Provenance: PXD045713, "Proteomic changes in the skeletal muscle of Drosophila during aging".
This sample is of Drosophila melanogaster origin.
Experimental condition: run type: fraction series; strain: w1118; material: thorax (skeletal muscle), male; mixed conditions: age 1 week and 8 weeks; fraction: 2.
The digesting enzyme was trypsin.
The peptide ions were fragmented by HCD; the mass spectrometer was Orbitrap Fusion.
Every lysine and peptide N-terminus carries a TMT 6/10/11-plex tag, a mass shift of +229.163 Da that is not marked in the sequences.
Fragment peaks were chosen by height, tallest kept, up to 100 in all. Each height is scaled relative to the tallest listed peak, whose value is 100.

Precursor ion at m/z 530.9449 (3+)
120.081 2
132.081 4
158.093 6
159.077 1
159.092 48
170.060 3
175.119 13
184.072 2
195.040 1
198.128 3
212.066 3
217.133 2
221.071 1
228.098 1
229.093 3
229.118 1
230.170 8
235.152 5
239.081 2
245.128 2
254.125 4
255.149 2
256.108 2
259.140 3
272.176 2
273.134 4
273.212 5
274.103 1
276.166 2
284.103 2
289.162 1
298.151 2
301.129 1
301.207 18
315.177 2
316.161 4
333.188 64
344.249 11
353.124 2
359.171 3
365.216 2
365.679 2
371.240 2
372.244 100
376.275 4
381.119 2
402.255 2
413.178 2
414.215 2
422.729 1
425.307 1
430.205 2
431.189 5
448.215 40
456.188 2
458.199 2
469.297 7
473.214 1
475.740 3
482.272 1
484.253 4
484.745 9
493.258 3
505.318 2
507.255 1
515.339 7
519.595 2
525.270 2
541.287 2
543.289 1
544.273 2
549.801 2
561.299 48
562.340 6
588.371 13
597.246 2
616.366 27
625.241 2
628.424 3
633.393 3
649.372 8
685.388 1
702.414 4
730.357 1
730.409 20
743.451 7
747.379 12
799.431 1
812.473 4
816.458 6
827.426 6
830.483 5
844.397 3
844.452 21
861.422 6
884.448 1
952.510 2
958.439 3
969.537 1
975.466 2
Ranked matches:
- AAPFNNWLDGTR, 0.99
Chemical formula: C69[13C]4H108N19[15N]O20; Calculated mass: 1589.8153 Da; Precursor mass error: -1.5 ppm; Bonds covered: 11 of 11; Protein: Alpha-actinin, sarcomeric (Actn, P18091); Taxon: Drosophila melanogaster
Annotated peaks: Imm-F at 120.081, y1-NH3 at 158.093, int GT at 159.077, Imm-W at 159.092, y1 at 175.119, int PF-CO at 217.133, int NN at 229.093, int LD at 229.118, tag ion at 230.170, int PF at 245.128, y2-NH3 at 259.140, int NW-CO at 273.134, a1 at 273.212, int DGT at 274.103, y2 at 276.166, int NW at 301.129, b1 at 301.207, y3-H2O at 315.177, y3-NH3 at 316.161, y3 at 333.188, a2 at 344.249, int PFN at 359.171, y6-NH3²⁺ at 365.679, b2 at 372.244, int NWL at 414.215, y4-H2O at 430.205, y4-NH3 at 431.189, y4 at 448.215, b3 at 469.297, int PFNN at 473.214, precursor-NH3³⁺ at 525.270, y5-H2O at 543.289, y5-NH3 at 544.273, y5 at 561.299, a4 at 588.371, b4 at 616.366, a5 at 702.414, y6-NH3 at 730.357, b5 at 730.409, y6 at 747.379, a6 at 816.458, b6-NH3 at 827.426, y7-NH3 at 844.397, b6 at 844.452, y7 at 861.422, y8-NH3 at 958.439, y8 at 975.466
Looks chimeric with: TALLDSLSGEK (3+), giving y1 at 376.275, b2 at 402.255, y2 at 505.318, b3 at 515.339, y3 at 562.340, b4 at 628.424, y4 at 649.372, b5 at 743.451, b6 at 830.483